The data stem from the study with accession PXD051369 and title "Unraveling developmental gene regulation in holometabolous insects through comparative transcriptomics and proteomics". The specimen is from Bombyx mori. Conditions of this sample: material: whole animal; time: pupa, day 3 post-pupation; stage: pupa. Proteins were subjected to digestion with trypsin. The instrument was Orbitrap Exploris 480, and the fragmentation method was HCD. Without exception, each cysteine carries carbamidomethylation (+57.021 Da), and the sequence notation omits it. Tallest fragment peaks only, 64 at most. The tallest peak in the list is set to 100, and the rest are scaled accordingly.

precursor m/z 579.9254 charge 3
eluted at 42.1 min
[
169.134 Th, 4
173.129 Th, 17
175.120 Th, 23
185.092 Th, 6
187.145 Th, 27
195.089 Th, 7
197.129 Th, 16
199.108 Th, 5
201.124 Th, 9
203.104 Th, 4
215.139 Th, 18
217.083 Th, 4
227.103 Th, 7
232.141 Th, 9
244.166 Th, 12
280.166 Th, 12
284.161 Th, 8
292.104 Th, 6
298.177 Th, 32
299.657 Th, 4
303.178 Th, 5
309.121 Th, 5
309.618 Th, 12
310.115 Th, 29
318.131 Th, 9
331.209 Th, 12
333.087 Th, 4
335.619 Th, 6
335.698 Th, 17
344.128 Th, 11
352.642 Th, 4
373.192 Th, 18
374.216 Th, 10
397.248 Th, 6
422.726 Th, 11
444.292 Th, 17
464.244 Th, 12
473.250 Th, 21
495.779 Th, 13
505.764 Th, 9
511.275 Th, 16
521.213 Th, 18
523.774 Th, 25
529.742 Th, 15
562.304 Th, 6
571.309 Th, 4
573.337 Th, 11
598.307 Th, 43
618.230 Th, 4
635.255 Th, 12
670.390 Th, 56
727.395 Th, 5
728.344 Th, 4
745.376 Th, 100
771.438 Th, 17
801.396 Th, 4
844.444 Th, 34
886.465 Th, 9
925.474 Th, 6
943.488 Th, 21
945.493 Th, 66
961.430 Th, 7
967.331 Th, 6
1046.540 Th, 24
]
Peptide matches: {"HGDPNNCGDTPEIGVR": "very high, 99%"}
Mods: only the fixed ones
Calculated monoisotopic mass: 1736.7536 Da
Explained intensity: 31%
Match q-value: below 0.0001
Source protein: Carboxylic ester hydrolase (100141431, B0FGV8)
Position in protein: 506-521
Order not shown by the fragments: H1-G2, P4-N5, G14-V15
Peaks accounted for: 175.120 -> y1 | 331.209 -> y3 | 444.292 -> y4 | 573.337 -> y5 | 670.390 -> y6 | 335.698 -> y6++ | 771.438 -> y7 | 886.465 -> y8 | 943.488 -> y9 | 195.089 -> b2 | 310.115 -> b3 | 521.213 -> b5 | 635.255 -> b6 | 318.131 -> b6++ | 967.331 -> b9 | 925.474 -> y9-H2O | 292.104 -> b3-H2O | 618.230 -> b6-NH3 | 309.618 -> b6-NH3++ | 333.087 -> int CGD
Probable co-eluting peptide: ITTVFSHAQR/2 at m/z 580.31, with 215.139 -> b2 | 303.178 -> y2 | 374.216 -> y3 | 511.275 -> y4 | 598.307 -> y5 | 745.376 -> y6 | 844.444 -> y7 | 945.493 -> y8 | 1046.540 -> y9